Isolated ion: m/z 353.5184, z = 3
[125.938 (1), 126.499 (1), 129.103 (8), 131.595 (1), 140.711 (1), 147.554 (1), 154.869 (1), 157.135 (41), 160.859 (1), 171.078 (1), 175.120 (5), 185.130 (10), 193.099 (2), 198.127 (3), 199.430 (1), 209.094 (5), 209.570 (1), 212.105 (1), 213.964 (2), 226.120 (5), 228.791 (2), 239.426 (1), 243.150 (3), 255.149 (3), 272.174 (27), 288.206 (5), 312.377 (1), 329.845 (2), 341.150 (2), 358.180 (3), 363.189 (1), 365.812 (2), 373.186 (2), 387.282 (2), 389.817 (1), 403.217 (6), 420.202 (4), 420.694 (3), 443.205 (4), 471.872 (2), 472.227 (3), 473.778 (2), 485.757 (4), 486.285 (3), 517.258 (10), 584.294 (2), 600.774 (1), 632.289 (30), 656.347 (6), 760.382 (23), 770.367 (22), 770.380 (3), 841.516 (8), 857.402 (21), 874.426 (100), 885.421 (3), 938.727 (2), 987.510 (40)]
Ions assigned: 175.12 [y1+ +R]; 272.17 [y2+ +P]; 403.22 [y3+ +M]; 517.26 [y4+ +N]; 632.29 [y5+ +D]; 760.38 [y6+ +K]; 874.43 [y7+ +N]; 987.51 [y8+ +L]; 185.13 [b2+ +AL]; 656.35 [b6+]; 255.15 [y2-NH3+]; 857.40 [y7-NH3+]; 157.14 [a2+]
Proposed peptides:
- ALNKDNMPR, probability 99%
PTMs: none
Elemental formula: C43H75N15O14S
Precursor mass error: -0.5 ppm
Intensity explained: 71%
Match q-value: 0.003
From protein: Elongation factor 1 alpha-like protein (C1K9U9)
Precursor neutral mass: 1057.533 Da

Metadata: Derived from Diplonema papillatum. Nitrogen cavitation lysis, sucrose gradient separation of cytosol and mitochondria; urea lysis, reduction, alkylation, trypsin digestion, C18 microtip cleanup; nanoLC C18 2 h gradient, Orbitrap Elite DDA Top15 HCD, label-free. Sample conditions: strain: ATCC 50162; material: cells; medium: ocean salt medium with 1% horse serum and 0.04% yeast extract; time: late exponential phase. Cleavage enzyme: trypsin. Note that the instrument was LTQ Orbitrap Elite. The software merged each recognised isotope cluster into one peak at charge 1.